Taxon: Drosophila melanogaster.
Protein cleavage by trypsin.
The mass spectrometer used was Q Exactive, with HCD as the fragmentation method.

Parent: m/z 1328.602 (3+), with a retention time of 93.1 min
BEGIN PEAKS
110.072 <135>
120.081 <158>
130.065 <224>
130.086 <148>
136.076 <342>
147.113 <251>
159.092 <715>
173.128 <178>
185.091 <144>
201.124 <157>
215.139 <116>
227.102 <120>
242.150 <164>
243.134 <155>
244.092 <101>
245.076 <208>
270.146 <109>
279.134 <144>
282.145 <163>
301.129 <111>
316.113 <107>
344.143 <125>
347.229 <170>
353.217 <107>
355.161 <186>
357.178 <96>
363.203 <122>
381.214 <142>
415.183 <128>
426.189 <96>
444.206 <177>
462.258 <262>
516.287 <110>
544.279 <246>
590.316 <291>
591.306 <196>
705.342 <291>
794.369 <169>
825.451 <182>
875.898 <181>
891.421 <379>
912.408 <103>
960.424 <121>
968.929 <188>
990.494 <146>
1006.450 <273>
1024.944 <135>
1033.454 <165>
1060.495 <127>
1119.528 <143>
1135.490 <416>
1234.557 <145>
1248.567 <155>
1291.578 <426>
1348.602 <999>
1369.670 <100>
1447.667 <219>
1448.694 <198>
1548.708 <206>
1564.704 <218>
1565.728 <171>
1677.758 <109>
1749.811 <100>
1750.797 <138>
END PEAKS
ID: IEEAVDHPVEETTNWADEVAAETVGGVEDWNEDTVK (very high, 99%)
Modifications: none | Formula: C171H255N43O67 | Calculated mass: 3982.7868 Da | Cleavages seen: 22 of 35 | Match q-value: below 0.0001
Ions assigned:
BEGIN PEAKS
110.072 <135> (immonium H)
120.081 <158> (none)
130.065 <224> (none)
130.086 <148> (y1-NH3)
136.076 <342> (none)
147.113 <251> (y1)
159.092 <715> (immonium W)
173.128 <178> (TV-CO internal)
185.091 <144> (none)
201.124 <157> (TV internal)
215.139 <116> (a2)
227.102 <120> (none)
242.150 <164> (VAA internal)
243.134 <155> (b2)
244.092 <101> (NE internal)
245.076 <208> (DE internal)
270.146 <109> (none)
279.134 <144> (none)
282.145 <163> (none)
301.129 <111> (NW internal)
316.113 <107> (ADE internal)
344.143 <125> (DEV internal)
347.229 <170> (y3)
353.217 <107> (none)
355.161 <186> (none)
357.178 <96> (none)
363.203 <122> (none)
381.214 <142> (none)
415.183 <128> (EAVD internal)
426.189 <96> (none)
444.206 <177> (none)
462.258 <262> (y4)
516.287 <110> (none)
544.279 <246> (none)
590.316 <291> (none)
591.306 <196> (none)
705.342 <291> (y6)
794.369 <169> (b7)
825.451 <182> (none)
875.898 <181> (b15²⁺)
891.421 <379> (b8)
912.408 <103> (none)
960.424 <121> (b17-NH3²⁺)
968.929 <188> (b17²⁺)
990.494 <146> (b9)
1006.450 <273> (y8)
1024.944 <135> (b18-NH3²⁺)
1033.454 <165> (b18²⁺)
1060.495 <127> (none)
1119.528 <143> (b10)
1135.490 <416> (y9)
1234.557 <145> (y10)
1248.567 <155> (b11)
1291.578 <426> (y11)
1348.602 <999> (y12)
1369.670 <100> (none)
1447.667 <219> (y13)
1448.694 <198> (none)
1548.708 <206> (y14)
1564.704 <218> (b14)
1565.728 <171> (none)
1677.758 <109> (y15)
1749.811 <100> (none)
1750.797 <138> (b15)
END PEAKS